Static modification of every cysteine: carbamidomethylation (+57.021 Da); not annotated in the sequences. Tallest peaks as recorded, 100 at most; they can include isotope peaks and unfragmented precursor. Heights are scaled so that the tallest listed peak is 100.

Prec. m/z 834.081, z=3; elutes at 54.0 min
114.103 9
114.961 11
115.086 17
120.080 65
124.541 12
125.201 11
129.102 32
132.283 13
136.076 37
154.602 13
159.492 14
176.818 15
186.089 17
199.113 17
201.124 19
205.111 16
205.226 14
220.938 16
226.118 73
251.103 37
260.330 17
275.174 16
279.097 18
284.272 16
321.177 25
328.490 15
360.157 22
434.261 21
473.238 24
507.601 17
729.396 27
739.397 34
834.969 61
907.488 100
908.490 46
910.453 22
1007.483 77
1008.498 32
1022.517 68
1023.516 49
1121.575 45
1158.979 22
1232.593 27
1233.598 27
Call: DYAGKPFDLPQFVDPATGFISSK
Match confidence: very likely
Theoretical neutral mass: 2499.2322 Da
Matched intensity: 66%
Cleavages seen: 9 of 22
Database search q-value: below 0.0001
Measured neutral mass: 2499.221 Da
Fragment annotation: y3 +SSK 321.177; y4 +I 434.261; y7 +TGF 739.397; y9 +PA 907.488; y10 +D 1022.517; y11 +V 1121.575; b2 +DY 279.097; b9 1007.483; b11 +PQ 1232.593; y1-H2O 129.102; a2 251.103; int IS 201.124; int PQ 226.118; int PFD 360.157; int PFDL 473.238; imm(F) 120.080; imm(Y) 136.076; y9 isotope 908.490; y10 isotope 1023.516; b11 isotope 1233.598

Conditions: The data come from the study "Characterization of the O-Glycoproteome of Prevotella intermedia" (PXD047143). The specimen is from Prevotella intermedia ATCC 25611 = DSM 20706. Cleaved with trypsin. Acquisition was done on Orbitrap Fusion Lumos.